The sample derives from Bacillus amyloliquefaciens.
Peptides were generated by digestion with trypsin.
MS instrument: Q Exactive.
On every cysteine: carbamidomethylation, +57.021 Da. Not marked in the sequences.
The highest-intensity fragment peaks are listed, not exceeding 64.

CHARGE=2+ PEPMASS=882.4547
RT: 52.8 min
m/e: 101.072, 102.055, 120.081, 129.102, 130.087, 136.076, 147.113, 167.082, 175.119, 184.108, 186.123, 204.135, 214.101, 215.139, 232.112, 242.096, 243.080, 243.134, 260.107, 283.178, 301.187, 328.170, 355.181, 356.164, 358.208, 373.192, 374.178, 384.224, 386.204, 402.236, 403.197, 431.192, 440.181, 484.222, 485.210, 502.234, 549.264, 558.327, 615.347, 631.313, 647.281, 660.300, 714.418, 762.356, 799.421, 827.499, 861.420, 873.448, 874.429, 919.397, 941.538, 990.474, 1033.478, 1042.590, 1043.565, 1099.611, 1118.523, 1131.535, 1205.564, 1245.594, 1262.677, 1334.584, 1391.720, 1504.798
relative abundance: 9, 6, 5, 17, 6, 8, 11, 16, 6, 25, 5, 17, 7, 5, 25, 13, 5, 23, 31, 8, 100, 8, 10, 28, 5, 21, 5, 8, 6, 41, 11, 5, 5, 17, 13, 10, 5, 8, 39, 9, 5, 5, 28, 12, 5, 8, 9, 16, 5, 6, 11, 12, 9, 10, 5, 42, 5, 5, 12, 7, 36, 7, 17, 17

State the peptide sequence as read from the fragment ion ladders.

The neutral mass of the precursor (m/z 882.4547, 2+) is 1762.895 Da.

y series, read from the C-terminus, beginning at water plus a proton (19.018):
y1 147.113: +128.095 = K
y2 204.135: +57.022 = G
y3 301.187: +97.052 = P
y4 402.236: +101.049 = T
y 558.327: +156.091 = a mass that would fit R, or G + V
y 615.347: +57.020 = G
y 714.418: +99.071 = V
y 827.499: +113.081 = L/I
y 941.538: +114.039 = N
y 1042.590: +101.052 = T
y 1099.611: +57.021 = G
y 1262.677: +163.066 = Y
y 1391.720: +129.043 = E
y 1504.798: +113.078 = L/I
MH+ minus the last y ion: 259.10 = a mass that would fit C(+57.02) + V, or M + Q

The b series goes from the N-terminus, and its starting value is a proton (1.007):
b2 260.107: +259.100 = a mass that would fit C(+57.02) + V, or M + Q
b3 373.192: +113.085 = L/I
b4 502.234: +129.042 = E

Sequence with mass gaps: [gap 259.100]LEYGTNLVG[gap 156.091]TPGK. Any L could be I.

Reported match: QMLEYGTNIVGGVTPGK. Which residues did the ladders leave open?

QM accounts for the 259.100 gap (calc. 259.099).
GV accounts for the 156.091 gap (calc. 156.090).
The peptide's calculated mass is 1762.892 Da.

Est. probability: 99%
Peak assignments:
301.19: y(3)
1099.61: y(12)
402.24: y(4)
615.35: y(7)
1262.68: y(13)
260.11: b(2)
714.42: y(8)
356.16: b(3)-NH3
232.11: a(2)
243.13: int LE
373.19: b(3)
204.14: y(2)
129.10: y(1)-H2O
484.22: b(4)-H2O
1391.72: y(14)
1504.80: y(15)
873.45: parent-H2O++
485.21: b(4)-NH3
242.10: b(2)-H2O
941.54: y(10)
147.11: y(1)
1042.59: y(11)
502.23: b(4)
355.18: b(3)-H2O
101.07: a(1)
558.33: y(6)
283.18: y(3)-H2O
827.50: y(9)
136.08: imm. Y
384.22: y(4)-H2O
1245.59: b(12)-H2O
386.20: int GTNI
130.09: y(1)-NH3
919.40: b(8)-H2O
102.06: imm. E
647.28: b(5)-H2O
215.14: int LE-CO
243.08: b(2)-NH3
186.12: y(2)-H2O